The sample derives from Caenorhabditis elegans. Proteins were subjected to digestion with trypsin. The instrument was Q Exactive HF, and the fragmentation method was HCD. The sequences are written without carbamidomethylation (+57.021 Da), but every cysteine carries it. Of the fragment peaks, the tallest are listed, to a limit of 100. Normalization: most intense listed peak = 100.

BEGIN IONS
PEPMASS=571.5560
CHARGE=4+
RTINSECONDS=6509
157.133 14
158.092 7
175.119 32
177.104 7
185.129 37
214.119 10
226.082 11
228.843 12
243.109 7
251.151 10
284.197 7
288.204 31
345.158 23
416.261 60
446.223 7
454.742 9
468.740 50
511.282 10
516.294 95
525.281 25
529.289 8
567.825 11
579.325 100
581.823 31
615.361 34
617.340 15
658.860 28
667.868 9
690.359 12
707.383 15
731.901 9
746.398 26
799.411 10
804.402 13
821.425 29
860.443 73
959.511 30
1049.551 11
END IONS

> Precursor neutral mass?
That works out to 2282.195 Da: (m/z − 1.00728) × 4.

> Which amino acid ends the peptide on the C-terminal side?
R, arginine.

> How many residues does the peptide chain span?
19 residues in total.

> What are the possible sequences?
KDGTHFLHILATQNQYQLR, probability 99%

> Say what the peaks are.
175.119 (y1), 288.204 (y2), 416.261 (y3), 579.325 (y4), 707.383 (y5), 821.425 (y6), 799.411 (b7), 468.740 (b8++), 1049.551 (b9), 525.281 (b9++), 581.823 (b10++), 617.340 (b11++), 667.868 (b12++), 731.901 (b13++), 158.092 (y1-NH3), 690.359 (y5-NH3), 804.402 (y6-NH3), 658.860 (b12-H2O++), 157.133 (LA-CO internal), 185.129 (LA internal), 243.109 (QN internal), 251.151 (LH internal)

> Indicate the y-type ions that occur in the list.
y1, y2, y3, y4, y5 and y6.

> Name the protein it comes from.
Annexin (nex-1, G5EEA8), residues 187 to 205.

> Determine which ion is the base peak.
m/z 579.325, ion y4, the last 4 residues (YQLR), charge 1+.